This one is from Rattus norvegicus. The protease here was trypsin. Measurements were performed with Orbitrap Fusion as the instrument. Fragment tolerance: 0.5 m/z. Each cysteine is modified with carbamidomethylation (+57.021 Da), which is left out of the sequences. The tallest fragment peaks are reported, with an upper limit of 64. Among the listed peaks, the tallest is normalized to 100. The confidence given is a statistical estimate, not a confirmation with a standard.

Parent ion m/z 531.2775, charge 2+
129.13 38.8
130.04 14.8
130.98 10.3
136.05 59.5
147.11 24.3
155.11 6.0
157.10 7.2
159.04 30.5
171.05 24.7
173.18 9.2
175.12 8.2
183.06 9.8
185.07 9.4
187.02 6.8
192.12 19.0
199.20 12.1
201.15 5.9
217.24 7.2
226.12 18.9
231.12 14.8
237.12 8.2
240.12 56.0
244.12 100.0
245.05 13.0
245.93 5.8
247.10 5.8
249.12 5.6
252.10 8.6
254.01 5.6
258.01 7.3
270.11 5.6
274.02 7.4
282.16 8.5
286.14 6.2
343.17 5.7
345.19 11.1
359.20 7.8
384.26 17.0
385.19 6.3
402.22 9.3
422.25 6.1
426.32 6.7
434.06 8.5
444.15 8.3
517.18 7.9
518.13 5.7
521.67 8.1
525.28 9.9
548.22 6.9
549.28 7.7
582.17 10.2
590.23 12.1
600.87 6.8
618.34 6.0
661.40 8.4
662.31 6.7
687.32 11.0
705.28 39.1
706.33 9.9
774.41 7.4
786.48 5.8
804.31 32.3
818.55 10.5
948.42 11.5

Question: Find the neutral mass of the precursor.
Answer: The calculation (m/z − 1.00728) × 2 returns 1060.540 Da.

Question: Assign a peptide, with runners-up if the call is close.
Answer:
#1 ASVVSTDGTPK - 99%

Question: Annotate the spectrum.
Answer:
| m/z | ion |
|---|---|
| 129.13 | y1-H2O |
| 147.11 | y1 |
| 159.04 | b2 |
| 226.12 | y2-H2O |
| 240.12 | b3-H2O |
| 244.12 | y2 |
| 258.01 | b3 |
| 345.19 | y3 |
| 384.26 | y4-H2O |
| 402.22 | y4 |
| 426.32 | b5-H2O |
| 444.15 | b5 |
| 618.34 | y6 |
| 687.32 | y7-H2O |
| 705.28 | y7 |
| 706.33 | y7 iso1 |
| 786.48 | y8-H2O |
| 804.31 | y8 |